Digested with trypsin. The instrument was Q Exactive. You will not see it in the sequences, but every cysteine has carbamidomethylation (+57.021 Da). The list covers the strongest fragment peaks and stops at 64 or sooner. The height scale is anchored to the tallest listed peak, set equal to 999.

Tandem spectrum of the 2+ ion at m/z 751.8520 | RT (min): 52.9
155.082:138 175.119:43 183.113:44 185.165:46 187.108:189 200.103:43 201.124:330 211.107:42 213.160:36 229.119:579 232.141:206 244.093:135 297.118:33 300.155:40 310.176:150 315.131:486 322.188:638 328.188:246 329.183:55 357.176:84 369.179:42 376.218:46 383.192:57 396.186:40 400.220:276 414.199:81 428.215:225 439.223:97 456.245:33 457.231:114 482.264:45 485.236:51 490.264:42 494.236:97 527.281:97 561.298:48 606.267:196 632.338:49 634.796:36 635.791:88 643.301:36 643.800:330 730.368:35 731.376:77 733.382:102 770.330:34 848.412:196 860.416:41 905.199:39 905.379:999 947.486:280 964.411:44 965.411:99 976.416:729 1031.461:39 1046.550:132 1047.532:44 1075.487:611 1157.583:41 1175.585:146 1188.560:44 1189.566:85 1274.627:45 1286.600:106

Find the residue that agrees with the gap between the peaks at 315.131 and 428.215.
The gap comes to 113.084. The residue that fits is leucine or isoleucine (L/I), residue mass 113.084.

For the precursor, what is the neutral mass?
Subtract 1.00728 from the m/z and multiply the result by 2: 1501.689 Da.

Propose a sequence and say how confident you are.
AGADIVAPSDMQDGR, 0.99

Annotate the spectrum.
y8 905.379, y9 976.416, y10 1075.487, b4 315.131, a5 400.220, b5 428.215, y2 232.141, y5 606.267, int. QD 244.093, b6 527.281, int. GADI 357.176, int. IV-CO 185.165, y11 1188.560, b3 200.103, y1 175.119, int. ADI 300.155, int. IV 213.160, y12-H2O^2 643.301, b4-H2O 297.118
Probably mixed in: EVVEVVDTAANTQK, 2+, precursor 751.89. Ions: b2 229.119, b3 328.188, y3 376.218, b4 457.231, y4 490.264, y5 561.298, y6 632.338, y7 733.382, y8 848.412, y9 947.486, y10 1046.550, y11 1175.585